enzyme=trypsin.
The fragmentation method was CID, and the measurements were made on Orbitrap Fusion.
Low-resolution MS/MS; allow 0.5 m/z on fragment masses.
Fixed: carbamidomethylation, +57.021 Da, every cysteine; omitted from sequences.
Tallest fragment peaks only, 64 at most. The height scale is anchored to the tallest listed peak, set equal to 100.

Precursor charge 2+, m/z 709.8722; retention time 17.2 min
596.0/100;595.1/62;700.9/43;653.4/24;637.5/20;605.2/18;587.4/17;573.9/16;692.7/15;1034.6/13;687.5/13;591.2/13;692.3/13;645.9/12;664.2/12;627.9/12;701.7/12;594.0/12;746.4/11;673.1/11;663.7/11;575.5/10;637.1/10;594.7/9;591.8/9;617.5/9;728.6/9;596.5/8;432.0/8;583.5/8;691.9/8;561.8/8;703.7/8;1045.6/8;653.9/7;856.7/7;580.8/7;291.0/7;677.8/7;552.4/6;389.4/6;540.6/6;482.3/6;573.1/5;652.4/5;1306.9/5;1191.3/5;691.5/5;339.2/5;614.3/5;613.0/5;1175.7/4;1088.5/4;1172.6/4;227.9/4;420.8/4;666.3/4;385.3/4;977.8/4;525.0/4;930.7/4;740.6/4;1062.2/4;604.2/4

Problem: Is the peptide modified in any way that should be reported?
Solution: No, none.

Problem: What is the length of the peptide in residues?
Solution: The peptide is 12 residues long.

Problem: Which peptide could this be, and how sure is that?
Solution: LPSSCKEKDQVK
Match probability: 99%

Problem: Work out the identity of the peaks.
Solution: {"596.0": "y10-H2O 2+", "700.9": "parent-H2O 2+", "653.4": "y11 2+", "605.2": "y10 2+", "587.4": "b10 2+", "1034.6": "y8", "746.4": "y6", "673.1": "b6", "637.1": "b11 2+", "617.5": "y5", "1045.6": "b9", "385.3": "b4"}

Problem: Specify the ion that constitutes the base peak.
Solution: Identity of m/z 596.0: y10-H2O 2+ - the last 10 residues (SSCKEKDQVK), charge 2+ after loss of water.